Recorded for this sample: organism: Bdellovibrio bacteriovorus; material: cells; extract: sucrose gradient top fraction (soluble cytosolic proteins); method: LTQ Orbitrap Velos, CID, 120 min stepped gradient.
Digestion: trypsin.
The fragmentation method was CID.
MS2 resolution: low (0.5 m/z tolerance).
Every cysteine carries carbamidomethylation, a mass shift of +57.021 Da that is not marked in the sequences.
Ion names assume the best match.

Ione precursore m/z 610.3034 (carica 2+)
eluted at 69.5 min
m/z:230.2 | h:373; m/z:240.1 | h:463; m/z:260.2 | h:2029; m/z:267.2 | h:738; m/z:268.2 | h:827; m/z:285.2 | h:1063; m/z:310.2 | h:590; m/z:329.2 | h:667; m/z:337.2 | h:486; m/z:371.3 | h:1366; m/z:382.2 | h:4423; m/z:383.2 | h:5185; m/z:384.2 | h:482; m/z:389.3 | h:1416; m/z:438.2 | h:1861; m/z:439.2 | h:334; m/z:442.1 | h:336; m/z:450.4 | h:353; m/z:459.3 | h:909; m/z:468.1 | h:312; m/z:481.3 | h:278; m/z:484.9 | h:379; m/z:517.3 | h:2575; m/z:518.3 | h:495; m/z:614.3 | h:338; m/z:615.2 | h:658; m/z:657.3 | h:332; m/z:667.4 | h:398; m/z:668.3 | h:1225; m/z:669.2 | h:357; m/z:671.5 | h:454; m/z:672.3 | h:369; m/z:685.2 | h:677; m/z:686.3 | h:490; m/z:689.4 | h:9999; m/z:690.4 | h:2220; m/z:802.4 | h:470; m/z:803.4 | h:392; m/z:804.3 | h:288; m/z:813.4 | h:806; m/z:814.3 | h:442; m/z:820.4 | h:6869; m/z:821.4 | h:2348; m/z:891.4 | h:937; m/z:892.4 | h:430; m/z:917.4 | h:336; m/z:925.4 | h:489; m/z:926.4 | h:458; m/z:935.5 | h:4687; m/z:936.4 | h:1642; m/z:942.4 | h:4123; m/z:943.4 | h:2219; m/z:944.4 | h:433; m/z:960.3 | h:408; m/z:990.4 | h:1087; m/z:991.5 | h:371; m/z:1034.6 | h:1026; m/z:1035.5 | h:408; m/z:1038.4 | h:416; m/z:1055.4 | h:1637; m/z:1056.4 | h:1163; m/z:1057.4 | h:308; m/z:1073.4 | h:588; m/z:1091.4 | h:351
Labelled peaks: y2 = 260.2 | y3 = 389.3 | y4 = 517.3 | y6 = 689.4 | y7 = 820.4 | y8 = 935.5 | y9 = 1034.6 | b3 = 285.2 | b9 = 960.3 | b10 = 1073.4 | y3-H2O = 371.3 | y6-H2O = 671.5 | y7-H2O = 802.4 | y8-H2O = 917.4 | y8-H2O 2+ = 459.3 | b3-H2O = 267.2 | b3-NH3 = 268.2 | b4-H2O = 382.2 | b4-NH3 = 383.2 | b6-H2O = 614.3 | b6-NH3 = 615.2 | b7-H2O = 685.2 | b8-H2O = 813.4 | b9-H2O = 942.4 | b10-H2O = 1055.4 | b4-NH3 isotope = 384.2 | y4 isotope = 518.3 | y6 isotope = 690.4 | y7 isotope = 821.4 | y8 isotope = 936.4 | y9 isotope = 1035.5
Top candidate: QGVDMTAQELK
Probability correct: 0.99
Modified residues: none
Chemical formula: C50H86N14O19S
Mass error: +0.7 ppm
Intensity explained: 76%
Backbone bonds with an ion: 8 of 10
Protein's organism: Bdellovibrio bacteriovorus
Precursor neutral mass: 1218.592 Da